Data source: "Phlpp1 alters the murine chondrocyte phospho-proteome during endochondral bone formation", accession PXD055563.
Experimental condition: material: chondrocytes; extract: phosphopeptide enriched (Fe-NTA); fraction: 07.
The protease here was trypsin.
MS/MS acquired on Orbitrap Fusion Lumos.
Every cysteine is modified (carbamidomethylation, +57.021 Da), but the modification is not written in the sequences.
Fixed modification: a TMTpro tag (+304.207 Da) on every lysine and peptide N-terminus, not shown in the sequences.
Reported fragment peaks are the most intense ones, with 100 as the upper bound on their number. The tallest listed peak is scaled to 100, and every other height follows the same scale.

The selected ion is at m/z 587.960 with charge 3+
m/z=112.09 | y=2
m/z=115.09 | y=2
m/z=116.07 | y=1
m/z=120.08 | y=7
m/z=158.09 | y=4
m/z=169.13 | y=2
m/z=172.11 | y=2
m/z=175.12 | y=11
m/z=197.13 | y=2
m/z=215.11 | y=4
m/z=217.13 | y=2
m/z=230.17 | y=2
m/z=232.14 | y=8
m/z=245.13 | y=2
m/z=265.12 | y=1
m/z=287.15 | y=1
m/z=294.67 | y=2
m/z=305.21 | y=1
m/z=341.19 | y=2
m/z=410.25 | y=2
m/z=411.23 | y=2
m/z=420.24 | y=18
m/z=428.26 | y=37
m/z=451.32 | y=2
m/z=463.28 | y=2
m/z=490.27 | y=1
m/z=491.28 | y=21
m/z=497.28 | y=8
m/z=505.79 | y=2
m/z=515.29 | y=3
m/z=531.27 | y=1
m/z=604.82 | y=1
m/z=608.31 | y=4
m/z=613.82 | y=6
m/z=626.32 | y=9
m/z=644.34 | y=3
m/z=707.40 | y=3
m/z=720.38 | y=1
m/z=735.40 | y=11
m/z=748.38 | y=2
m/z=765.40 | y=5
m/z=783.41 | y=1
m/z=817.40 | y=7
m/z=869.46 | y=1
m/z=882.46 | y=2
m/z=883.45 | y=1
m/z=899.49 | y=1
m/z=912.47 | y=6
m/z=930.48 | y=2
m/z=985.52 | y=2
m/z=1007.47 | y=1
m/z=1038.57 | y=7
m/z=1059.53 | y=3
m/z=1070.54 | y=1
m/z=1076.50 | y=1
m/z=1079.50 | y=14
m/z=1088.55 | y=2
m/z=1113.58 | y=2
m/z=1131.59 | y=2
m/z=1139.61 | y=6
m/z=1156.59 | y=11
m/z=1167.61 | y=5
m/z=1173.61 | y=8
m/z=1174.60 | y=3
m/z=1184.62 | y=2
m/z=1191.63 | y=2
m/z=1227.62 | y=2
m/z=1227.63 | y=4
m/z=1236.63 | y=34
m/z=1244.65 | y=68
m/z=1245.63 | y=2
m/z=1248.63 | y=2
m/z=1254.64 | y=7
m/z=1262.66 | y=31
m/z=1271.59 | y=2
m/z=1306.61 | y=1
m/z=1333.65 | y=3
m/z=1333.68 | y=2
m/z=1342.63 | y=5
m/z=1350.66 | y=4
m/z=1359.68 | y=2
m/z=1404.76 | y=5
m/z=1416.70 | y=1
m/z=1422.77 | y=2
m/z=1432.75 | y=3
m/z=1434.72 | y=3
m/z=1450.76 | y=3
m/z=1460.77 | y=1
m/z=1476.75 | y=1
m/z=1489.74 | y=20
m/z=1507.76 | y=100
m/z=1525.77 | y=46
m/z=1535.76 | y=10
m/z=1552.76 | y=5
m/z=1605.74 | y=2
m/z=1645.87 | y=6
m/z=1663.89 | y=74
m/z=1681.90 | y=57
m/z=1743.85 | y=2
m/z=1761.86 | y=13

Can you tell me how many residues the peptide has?
It has 12 residues.

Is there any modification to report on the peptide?
Yes, it carries phosphorylation on S8.

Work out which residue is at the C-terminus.
Arginine (R)

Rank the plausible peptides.
DAPFFRES[Phospho]PVGR
Certainty: very high

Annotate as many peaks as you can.
1244.65: y11-H3PO4
428.26: y4
1236.63: b8-H3PO4
491.28: b2
420.24: b1
1761.86: parent
175.12: y1
735.40: b4
626.32: y6-H3PO4
232.14: y2
1173.61: y10-H3PO4
497.28: y5-H3PO4
1038.57: b6
120.08: imm(F)
1139.61: a7
1342.63: y11
1167.61: b7
158.09: y1-NH3
215.11: y2-NH3
707.40: a4
1432.75: b10-H3PO4
411.23: y4-NH3
112.09: imm(R-NH3)
410.25: y4-H2O
1333.68: b9-H3PO4
882.46: b5
1271.59: y10
463.28: a2
305.21: cleaved tag